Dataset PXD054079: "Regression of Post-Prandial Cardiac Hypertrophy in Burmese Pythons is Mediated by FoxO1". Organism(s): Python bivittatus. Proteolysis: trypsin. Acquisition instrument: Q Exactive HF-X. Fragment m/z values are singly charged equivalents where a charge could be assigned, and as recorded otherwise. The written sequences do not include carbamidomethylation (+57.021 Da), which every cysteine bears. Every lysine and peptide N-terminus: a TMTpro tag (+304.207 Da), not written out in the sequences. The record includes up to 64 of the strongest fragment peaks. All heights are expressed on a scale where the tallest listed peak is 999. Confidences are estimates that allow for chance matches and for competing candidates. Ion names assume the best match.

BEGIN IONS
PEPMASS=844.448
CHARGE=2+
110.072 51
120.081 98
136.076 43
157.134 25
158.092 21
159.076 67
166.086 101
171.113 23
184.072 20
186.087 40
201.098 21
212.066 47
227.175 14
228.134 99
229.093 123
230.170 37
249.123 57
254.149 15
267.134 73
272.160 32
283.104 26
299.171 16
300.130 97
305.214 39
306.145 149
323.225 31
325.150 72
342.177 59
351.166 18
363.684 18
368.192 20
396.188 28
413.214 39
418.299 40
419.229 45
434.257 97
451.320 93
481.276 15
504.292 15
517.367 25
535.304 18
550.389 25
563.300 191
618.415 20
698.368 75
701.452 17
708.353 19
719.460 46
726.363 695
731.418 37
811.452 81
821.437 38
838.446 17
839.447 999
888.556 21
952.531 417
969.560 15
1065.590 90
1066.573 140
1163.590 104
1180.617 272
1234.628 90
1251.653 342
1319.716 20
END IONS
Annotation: 166.086 (y1 +F), 267.134 (y2 +T), 434.257 (b1 +E), 563.300 (b2 +E), 726.363 (b3 +Y), 839.447 (b4 +I), 952.531 (b5 +L), 1066.573 (b6 +N), 1180.617 (b7 +N), 1251.653 (b8 +A), 249.123 (y2-H2O), 306.145 (y3-H2O), 419.229 (y4-H2O), 708.353 (b3-H2O), 821.437 (b4-H2O), 1163.590 (b7-NH3), 1234.628 (b8-NH3), 535.304 (a2), 698.368 (a3), 811.452 (a4), 158.092 (int NA-CO), 159.076 (int GT), 171.113 (int IG), 186.087 (int NA), 201.098 (int NN-CO), 227.175 (int IL), 228.134 (int LN), 229.093 (int NN), 254.149 (int IGT-H2O), 272.160 (int IGT), 299.171 (int NAI), 300.130 (int NNA), 342.177 (int LNN), 413.214 (int LNNA), 120.081 (imm. F), 136.076 (imm. Y), 305.214 (cleaved tag)
Putative IDs: {"EEYILNNAIGTF": "99%"}
PTMs: only the fixed ones | Calculated monoisotopic mass: 1686.8789 Da | Intensity explained: 84% | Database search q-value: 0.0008 | Measured neutral mass: 1686.881 Da | Order taken from the database: I9-G10